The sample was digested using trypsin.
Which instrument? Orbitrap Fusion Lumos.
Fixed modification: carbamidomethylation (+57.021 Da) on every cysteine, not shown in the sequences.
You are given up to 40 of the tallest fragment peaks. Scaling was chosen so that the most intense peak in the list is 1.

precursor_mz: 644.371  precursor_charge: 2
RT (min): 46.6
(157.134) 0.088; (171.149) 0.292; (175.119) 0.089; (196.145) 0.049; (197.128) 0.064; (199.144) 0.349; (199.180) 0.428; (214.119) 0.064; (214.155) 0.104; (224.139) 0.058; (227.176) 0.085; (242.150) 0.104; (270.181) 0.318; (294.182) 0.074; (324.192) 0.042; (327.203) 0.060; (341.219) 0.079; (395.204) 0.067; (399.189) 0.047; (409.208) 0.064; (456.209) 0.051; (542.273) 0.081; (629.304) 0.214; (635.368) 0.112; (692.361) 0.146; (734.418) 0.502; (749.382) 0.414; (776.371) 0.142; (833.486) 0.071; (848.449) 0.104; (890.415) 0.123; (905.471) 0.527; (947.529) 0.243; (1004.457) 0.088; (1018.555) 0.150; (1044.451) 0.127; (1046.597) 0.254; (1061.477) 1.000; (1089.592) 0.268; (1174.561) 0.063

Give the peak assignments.
175.119 y1; 734.418 y6; 833.486 y7; 947.529 y8; 1046.597 y9; 242.150 b2; 341.219 b3; 224.139 b2-H2O; 324.192 b3-NH3; 214.155 a2; 635.368 parent-H2O 2+; 327.203 int. LVN

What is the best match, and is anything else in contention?
QLVNVPSYIVR
Probability correct: 0.90
Further peaks fit a co-eluting peptide: LIGNNFSFGYR [z=2] - 227.176 b2; 395.204 y3; 542.273 y4; 629.304 y5; 776.371 y6; 890.415 y7; 1004.457 y8; 1061.477 y9; 1174.561 y10